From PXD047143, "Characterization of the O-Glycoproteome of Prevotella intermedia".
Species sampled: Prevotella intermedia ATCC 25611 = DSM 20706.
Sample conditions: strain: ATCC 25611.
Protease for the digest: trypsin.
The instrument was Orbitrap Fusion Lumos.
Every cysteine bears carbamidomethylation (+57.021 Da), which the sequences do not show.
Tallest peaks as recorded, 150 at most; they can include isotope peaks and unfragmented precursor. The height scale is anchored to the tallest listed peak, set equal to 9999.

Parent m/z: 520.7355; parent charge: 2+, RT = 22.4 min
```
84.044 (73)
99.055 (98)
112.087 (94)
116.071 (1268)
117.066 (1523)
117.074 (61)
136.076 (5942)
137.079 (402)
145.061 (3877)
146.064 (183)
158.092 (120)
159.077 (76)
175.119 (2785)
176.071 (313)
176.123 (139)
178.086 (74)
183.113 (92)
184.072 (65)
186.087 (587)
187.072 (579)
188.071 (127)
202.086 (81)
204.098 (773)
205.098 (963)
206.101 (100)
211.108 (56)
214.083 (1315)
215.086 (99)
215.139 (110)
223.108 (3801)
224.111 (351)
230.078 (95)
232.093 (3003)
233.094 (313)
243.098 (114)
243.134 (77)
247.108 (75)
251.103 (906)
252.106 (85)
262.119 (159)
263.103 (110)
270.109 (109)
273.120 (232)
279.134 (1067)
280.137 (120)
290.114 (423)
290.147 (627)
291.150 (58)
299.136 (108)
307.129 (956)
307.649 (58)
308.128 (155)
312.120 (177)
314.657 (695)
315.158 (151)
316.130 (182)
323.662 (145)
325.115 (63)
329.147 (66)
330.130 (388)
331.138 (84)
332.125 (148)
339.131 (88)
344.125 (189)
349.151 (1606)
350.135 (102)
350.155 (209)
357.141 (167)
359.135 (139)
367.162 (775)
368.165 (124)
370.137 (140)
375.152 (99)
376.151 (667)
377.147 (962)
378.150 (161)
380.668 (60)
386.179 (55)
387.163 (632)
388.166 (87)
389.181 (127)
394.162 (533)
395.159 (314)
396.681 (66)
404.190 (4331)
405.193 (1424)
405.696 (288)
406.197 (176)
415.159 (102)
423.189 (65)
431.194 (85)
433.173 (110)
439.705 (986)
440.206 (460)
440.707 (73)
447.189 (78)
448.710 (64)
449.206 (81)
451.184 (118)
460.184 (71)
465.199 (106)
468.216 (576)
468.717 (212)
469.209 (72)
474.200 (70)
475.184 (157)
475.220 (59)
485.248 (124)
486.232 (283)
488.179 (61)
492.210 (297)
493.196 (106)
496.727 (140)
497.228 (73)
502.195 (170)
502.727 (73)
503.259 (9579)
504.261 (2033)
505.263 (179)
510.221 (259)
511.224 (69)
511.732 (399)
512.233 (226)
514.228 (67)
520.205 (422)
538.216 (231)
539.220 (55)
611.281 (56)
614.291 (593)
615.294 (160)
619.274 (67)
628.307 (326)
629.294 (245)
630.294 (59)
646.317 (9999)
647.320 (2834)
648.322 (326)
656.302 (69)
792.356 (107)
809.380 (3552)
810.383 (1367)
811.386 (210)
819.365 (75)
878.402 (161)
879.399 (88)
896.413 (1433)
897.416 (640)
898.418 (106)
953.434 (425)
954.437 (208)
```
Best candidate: SGSYEVNER 0.99
Modifications: none | Elemental formula: C42H65N13O18 | Monoisotopic mass: 1039.4571 Da | Share of listed intensity explained: 59% | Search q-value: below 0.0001 | Protein match: OmpA-like domain-containing protein (CTI16_00905, A0AAJ3V961) | Taxon: Prevotella intermedia | Precursor neutral mass: 1039.456 Da
Matched peaks:
ion	m/z
y5	646.32
Y immonium	136.08
b2	145.06
internal-SY-CO	223.11
y6	809.38
b3	232.09
y5+i	647.32
y1	175.12
a2	117.07
y7	896.41
y6+i	810.38
b3-H2O	214.08
y7-H2O^2	439.71
b4-H2O	377.15
internal-SY	251.10
a4	367.16
a3	204.10
y5-H2O^2	314.66
y7+i	897.42
y8-H2O^2	468.22
y7-H2O^2+i	440.21
y8	953.43
Y immonium+i	137.08
prec-H2O^2	511.73
internal-SY-CO+i	224.11
y5-H2O	628.31
y5+2i	648.32
b4	395.16
internal-SY-H2O	233.09
y5-NH3	629.29
prec-H2O^2+i	512.23
y8-H2O^2+i	468.72
y6+2i	811.39
y8+i	954.44
b2+i	146.06
b4-H2O+i	378.15
y7-H2O	878.40
y5-H2O^2+i	315.16
y5^2	323.66
y1+i	176.12
a4+i	368.17
y1-NH3	158.09
y6-NH3	792.36
y7+2i	898.42
b3-H2O+i	215.09
R-NH3 immonium	112.09
y7-H2O+i	879.40
internal-SY+i	252.11
E-H2O immonium	84.04
y7-H2O^2+2i	440.71
y6-NH3^2	396.68
y7^2	448.71
y5-NH3+i	630.29